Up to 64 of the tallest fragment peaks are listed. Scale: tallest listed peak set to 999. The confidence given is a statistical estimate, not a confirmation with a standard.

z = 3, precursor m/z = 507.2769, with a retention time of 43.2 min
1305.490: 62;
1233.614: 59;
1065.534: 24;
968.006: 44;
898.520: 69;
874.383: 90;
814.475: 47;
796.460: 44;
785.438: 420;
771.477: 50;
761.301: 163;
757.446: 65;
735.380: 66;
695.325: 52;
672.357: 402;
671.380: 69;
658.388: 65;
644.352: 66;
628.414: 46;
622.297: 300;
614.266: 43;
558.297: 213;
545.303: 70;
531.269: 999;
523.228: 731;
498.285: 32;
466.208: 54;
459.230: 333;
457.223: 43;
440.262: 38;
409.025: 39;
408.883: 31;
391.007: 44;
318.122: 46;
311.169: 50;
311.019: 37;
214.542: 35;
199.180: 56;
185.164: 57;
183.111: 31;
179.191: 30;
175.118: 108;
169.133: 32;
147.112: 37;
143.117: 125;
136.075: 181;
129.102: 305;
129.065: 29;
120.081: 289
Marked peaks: y(1) +R (175.12); y(4) +GM(ox)S (466.21); y(5) +G (523.23); y(6) +V (622.30); y(7) +L (735.38); b(6) (672.36); b(7) +I (785.44); b(8) +L (898.52); y(5)-CH4SO (459.23); y(6)-CH4SO (558.30); y(7)-CH4SO (671.38); a(7) (757.45)
Putative peptide: SKIDEVILVGGM(ox)SR (highly likely)
PTMs: oxidation on M12 | Elemental formula: C64H114N18O22S | Theoretical neutral mass: 1518.8076 Da | Error: +0.8 ppm | Explained intensity: 45% | Cleavages seen: 6 of 13 | Measured neutral mass: 1518.809 Da | Order not fixed by the main ion series: S1-V6, G11-S13

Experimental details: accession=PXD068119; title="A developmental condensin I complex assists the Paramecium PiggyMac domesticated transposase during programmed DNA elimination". The sample was obtained from Paramecium tetraurelia. Peptides were produced with trypsin as the protease. The instrument was timsTOF Pro 2.